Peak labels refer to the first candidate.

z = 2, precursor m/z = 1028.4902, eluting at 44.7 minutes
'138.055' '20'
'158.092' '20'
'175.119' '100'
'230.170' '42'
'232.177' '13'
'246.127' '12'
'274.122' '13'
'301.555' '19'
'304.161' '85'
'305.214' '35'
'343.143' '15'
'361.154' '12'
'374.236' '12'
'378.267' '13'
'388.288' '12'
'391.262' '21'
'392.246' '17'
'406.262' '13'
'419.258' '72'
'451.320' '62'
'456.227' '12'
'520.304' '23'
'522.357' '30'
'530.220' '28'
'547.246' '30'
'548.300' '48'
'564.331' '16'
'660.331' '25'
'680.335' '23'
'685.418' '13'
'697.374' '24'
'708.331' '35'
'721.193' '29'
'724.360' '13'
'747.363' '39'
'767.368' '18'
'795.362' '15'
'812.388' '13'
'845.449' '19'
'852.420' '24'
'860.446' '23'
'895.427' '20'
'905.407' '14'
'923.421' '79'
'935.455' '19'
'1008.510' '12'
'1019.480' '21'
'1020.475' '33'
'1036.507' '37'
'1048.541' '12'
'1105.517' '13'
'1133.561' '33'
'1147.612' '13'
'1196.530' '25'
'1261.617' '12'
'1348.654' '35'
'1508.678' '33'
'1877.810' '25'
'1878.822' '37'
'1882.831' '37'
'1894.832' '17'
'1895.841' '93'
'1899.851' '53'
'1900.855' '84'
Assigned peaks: y1 175.119 | y2 304.161 | y4 547.246 | y5 660.331 | y6 747.363 | y7 860.446 | y8 1020.475 | y9 1133.561 | y10 1261.617 | y11 1348.654 | y12 1508.678 | b1 419.258 | b2 548.300 | b3 708.331 | b4 795.362 | b5 923.421 | b6 1036.507 | b7 1196.530 | y1-NH3 158.092 | y4-NH3 530.220 | b5-H2O 905.407 | a1 391.262 | a2 520.304 | a3 680.335 | a4 767.368 | a5 895.427 | a6 1008.510 | parent-H2O++ 1019.480 | int. LC[+57.0215]-CO 246.127 | int. LC[+57.0215] 274.122 | int. C[+57.0215]LS-H2O 343.143 | int. C[+57.0215]LS 361.154 | cleaved tag 305.214
Matches:
  [+304.2071]-NEC[+57.0215]SQLC[+57.0215]LSLNEER (confidence 0.99)
Modifications: a TMTpro tag on the N-terminus, carbamidomethylation on C3 and carbamidomethylation on C7
Elemental formula: C76[13C]7H139N23[15N]2O31S2
Monoisotopic mass: 2054.9686 Da
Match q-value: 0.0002
Precursor neutral mass: 2054.966 Da

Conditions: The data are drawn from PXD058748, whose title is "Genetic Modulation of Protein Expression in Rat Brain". Source species: Rattus norvegicus. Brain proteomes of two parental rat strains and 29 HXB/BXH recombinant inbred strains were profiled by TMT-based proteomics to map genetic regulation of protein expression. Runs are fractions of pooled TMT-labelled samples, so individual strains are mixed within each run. Experimental condition: material: whole brain. The proteins underwent trypsin digestion. Instrument and fragmentation method: Orbitrap Fusion, HCD.